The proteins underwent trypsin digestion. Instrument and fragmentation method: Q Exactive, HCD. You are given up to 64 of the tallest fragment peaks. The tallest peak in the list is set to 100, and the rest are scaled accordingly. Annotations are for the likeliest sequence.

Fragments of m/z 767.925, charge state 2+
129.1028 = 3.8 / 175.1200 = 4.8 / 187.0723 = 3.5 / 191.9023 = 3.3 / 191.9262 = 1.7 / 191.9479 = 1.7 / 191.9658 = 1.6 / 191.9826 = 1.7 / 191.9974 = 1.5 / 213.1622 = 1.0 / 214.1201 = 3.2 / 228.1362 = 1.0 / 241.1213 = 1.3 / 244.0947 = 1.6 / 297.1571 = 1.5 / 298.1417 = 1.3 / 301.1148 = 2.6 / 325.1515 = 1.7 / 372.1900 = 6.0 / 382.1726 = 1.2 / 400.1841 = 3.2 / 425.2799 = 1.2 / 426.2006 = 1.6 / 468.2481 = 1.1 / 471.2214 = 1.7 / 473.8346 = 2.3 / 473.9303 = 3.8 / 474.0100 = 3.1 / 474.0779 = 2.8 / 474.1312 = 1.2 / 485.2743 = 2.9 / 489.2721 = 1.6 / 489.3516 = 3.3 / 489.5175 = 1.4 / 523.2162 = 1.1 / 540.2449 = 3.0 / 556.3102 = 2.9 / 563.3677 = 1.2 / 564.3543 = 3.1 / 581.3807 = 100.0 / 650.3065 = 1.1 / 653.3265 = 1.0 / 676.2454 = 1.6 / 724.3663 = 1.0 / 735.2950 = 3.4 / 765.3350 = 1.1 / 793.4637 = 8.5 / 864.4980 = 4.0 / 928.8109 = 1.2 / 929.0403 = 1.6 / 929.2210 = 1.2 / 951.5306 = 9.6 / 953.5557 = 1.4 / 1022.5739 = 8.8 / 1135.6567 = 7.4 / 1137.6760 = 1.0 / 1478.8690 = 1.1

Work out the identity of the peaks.
581.3807 (y5); 951.5306 (y9); 1022.5739 (y10); 793.4637 (y7); 1135.6567 (y11); 372.1900 (a5); 175.1200 (y1); 864.4980 (y8); 187.0723 (b2); 214.1201 (internal-GGV); 400.1841 (b5); 564.3543 (y5-NH3); 301.1148 (b4); 244.0947 (b3); 382.1726 (b5-H2O); 724.3663 (b9-H2O); 213.1622 (internal-VL); 653.3265 (b8-H2O)

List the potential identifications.
1. GEGGVLASAPDPPVLR: 99%

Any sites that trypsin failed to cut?
Zero.

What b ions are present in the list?
b2, b3, b4 and b5.

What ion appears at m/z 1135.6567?
m/z: 1135.6567 | Ion: y11 | Description: the last 11 residues (LASAPDPPVLR), charge 1+

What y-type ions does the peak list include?
y1, y5, y7, y8, y9, y10 and y11.